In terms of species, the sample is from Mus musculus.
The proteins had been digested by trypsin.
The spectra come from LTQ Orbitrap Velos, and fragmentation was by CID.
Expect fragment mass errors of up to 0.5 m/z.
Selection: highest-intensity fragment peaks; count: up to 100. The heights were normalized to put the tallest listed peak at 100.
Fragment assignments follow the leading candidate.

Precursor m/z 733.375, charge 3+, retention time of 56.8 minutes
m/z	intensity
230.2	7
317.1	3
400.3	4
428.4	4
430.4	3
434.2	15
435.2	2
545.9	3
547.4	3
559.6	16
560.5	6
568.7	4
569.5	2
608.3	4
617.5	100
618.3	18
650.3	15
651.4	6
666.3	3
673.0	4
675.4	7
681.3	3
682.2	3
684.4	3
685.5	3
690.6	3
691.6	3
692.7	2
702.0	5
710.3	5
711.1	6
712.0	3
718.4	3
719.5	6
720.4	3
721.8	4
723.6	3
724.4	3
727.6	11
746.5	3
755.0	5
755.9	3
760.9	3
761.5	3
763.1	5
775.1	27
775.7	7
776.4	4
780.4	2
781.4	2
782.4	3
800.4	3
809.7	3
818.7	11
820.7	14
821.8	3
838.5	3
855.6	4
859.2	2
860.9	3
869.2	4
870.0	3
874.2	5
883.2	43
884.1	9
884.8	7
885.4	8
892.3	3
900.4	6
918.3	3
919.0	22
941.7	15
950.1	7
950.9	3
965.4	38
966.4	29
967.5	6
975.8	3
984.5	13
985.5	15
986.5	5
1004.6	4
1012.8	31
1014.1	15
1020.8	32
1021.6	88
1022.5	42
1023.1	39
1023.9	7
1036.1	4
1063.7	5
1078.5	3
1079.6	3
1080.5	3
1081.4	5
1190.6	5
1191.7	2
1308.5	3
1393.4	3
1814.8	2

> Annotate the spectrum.
434.2: y4, 650.3: y6, 965.4: y8, 719.5: y10(2+), 755.0: y11(2+), 820.7: y12(2+), 941.7: y14(2+), 317.1: b1, 430.4: b2, 761.5: b5, 617.5: b7(2+), 775.1: b9(2+), 818.7: b10(2+), 883.2: b11(2+), 919.0: b12(2+), 1012.8: b14(2+), 559.6: b3 or b6(2+), 727.6: precursor-H2O(3+), 435.2: y4+i, 651.4: y6+i, 966.4: y8+i

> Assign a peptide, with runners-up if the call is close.
(tmt)-SLEMAK(tmt)DWESEAMGR, probability 0.99